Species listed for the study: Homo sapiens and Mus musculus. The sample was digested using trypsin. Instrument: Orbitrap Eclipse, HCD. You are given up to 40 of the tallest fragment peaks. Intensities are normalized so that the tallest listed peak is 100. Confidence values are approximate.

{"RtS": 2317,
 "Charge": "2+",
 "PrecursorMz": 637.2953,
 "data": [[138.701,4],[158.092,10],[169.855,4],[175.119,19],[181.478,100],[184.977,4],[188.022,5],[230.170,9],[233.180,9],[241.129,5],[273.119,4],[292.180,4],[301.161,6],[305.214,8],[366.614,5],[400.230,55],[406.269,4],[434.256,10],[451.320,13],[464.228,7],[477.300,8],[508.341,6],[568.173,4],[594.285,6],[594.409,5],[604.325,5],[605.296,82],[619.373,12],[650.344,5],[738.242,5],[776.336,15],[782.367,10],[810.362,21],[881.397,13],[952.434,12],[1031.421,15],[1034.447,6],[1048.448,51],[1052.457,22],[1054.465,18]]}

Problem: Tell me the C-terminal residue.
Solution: Arginine (R).

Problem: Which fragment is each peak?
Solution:
- y1, 175.119
- y4, 464.228
- b1, 434.256
- b2, 594.285
- b4, 810.362
- b5, 881.397
- b6, 952.434
- y1-NH3, 158.092
- y4-CH4SO, 400.230
- y7-CH4SO, 776.336
- a4, 782.367
- prec-CH4SO++, 605.296
- whole tag, 305.214

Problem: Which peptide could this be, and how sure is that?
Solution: (tmtpro)-EC(cam)TDAAM(ox)R
P(correct): 0.99

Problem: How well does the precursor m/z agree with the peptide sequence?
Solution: Error in ppm: -0.2 (calculated m/z 637.2954).